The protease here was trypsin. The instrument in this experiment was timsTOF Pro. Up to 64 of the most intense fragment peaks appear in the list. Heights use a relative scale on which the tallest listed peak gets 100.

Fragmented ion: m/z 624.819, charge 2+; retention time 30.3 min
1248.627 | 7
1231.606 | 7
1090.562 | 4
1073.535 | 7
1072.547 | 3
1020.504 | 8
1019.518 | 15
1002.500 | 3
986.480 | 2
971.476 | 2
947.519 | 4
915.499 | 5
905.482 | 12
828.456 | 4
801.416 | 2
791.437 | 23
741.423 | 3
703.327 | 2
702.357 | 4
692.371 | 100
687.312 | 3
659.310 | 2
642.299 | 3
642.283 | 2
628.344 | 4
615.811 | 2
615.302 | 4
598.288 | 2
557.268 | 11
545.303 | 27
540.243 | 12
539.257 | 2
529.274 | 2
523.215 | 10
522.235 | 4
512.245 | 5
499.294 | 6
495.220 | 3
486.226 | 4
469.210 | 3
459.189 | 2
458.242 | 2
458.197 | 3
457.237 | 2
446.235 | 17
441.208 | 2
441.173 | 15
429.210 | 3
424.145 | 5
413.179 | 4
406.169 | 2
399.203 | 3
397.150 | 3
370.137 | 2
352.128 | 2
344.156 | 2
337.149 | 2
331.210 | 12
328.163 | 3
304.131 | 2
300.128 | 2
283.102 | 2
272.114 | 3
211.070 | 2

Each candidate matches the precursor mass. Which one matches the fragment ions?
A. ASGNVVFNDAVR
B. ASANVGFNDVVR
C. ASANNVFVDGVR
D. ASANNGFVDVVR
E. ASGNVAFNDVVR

C, which is ASANNVFVDGVR. Compare the matched b and y ions: 2 for A, 4 for B, 11 for C, 6 for D and 2 for E.

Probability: 99%
Labelled peaks: 692.371 [y6]; 545.303 [y5]; 791.437 [y7]; 446.235 [y4]; 1019.518 [y9]; 441.173 [b5-NH3]; 540.243 [b6-NH3]; 905.482 [y8]; 331.210 [y3]; 557.268 [b6]; 1073.535 [y10-NH3]; 1248.627 [p]; 1090.562 [y10]; 1072.547 [y10-H2O]; 1002.500 [y9-NH3]; 328.163 [NNV internal]; 458.197 [b5]; 429.210 [y4-NH3]; 687.312 [b7-NH3]; 300.128 [ANN internal]; 529.274 [a6]; 344.156 [b4]; 539.257 [b6-H2O]; 615.811 [p-H2O++]